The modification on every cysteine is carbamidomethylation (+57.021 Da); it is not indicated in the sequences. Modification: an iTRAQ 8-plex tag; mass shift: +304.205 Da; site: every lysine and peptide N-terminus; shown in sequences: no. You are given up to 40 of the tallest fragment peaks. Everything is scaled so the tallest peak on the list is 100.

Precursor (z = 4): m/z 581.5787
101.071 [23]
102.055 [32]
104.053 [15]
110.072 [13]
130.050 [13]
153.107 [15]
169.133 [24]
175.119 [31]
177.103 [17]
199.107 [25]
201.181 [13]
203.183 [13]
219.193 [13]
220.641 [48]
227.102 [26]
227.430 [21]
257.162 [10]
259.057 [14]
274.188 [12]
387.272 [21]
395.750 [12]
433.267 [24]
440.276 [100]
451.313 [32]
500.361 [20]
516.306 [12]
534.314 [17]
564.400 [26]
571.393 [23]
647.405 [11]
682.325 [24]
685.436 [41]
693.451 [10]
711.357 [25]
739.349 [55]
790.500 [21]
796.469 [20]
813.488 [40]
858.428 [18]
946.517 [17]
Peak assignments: 451.313 (y1), 564.400 (y2), 693.451 (y3), 790.500 (y4), 395.750 (y4 2+), 433.267 (b1), 534.314 (b2), 647.405 (b3), 274.188 (y2-NH3 2+), 516.306 (b2-H2O), 946.517 (b6-H2O), 101.071 (imm(Q)), 102.055 (imm(E)), 104.053 (imm(M))
Match: QTLTESMLEPVPELK
Probability: 99%
Mods: only the fixed ones
Theoretical neutral mass: 2322.2966 Da
Matched intensity: 28%
Backbone bonds with an ion: 7 of 14
Observed mass: 2322.286 Da
Order not fixed by the main ion series: T4-V11

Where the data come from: Organism of origin: Capra hircus. The sample: strain: Anhui white goat; material: ovary; itraq mix: prepubertal and pubertal ovaries. enzyme=trypsin. Measured on Q Exactive HF.